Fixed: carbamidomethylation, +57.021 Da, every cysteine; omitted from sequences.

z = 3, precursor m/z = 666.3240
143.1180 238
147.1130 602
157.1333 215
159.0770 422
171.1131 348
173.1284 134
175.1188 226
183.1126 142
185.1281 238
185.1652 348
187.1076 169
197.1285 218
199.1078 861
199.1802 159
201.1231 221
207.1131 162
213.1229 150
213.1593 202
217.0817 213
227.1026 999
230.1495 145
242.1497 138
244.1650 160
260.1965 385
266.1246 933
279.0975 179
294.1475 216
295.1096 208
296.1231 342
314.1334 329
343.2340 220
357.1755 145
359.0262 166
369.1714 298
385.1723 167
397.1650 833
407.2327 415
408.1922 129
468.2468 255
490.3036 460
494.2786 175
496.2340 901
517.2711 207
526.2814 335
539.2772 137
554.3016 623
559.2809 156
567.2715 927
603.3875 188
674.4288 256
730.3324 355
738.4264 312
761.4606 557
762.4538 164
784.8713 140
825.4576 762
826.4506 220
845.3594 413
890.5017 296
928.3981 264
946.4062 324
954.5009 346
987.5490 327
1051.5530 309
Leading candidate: AGHMVAYDTPESAIFM(+15.99)LK, 0.99
Molecular formula: C89H137N21O27S2 | Calculated monoisotopic mass: 1995.9434 Da | Intensity explained: 81% | Source protein: Retinoid-inducible serine carboxypeptidase (CELE_Y32F6A.5, G5EDP0) | Residues: 420-437 | Measured neutral mass: 1995.950 Da | Order not shown by the fragments: A1-H3, A13-I14
Peak assignments: 227.1026 PE internal | 266.1246 b3 | 567.2715 b6 | 496.2340 b5 | 199.1078 TP internal | 397.1650 b4 | 825.4576 y7 | 554.3016 y4 | 147.1130 y1 | 761.4606 y7-CH4SO | 490.3036 y4-CH4SO | 159.0770 SA internal | 407.2327 y3 | 845.3594 b8 | 260.1965 y2 | 730.3324 b7 | 171.1131 VA internal | 954.5009 y8 | 296.1231 DTP-H2O internal | 526.2814 y9²⁺ | 314.1334 DTP internal | 987.5490 y9-CH4SO | 946.4062 b9 | 738.4264 y6 | 1051.5530 y9 | 369.1714 a4 | 890.5017 y8-CH4SO | 928.3981 b9-H2O | 674.4288 y6-CH4SO | 185.1281 AI internal | 143.1180 VA-CO internal | 343.2340 y3-CH4SO | 157.1333 AI-CO internal | 217.0817 DT internal | 295.1096 FM(+15.99) internal | 517.2711 y9-H2O²⁺ | 603.3875 y5-CH4SO | 279.0975 YD internal | 494.2786 y9-CH4SO²⁺ | 385.1723 PESA internal | 539.2772 a6 | 408.1922 IFM(+15.99) internal

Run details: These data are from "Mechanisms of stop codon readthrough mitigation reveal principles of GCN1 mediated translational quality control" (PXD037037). The study's record names Caenorhabditis elegans and Homo sapiens. The peptides result from digestion with trypsin. Mass spectrometer: Q Exactive HF. Fragmentation method: HCD.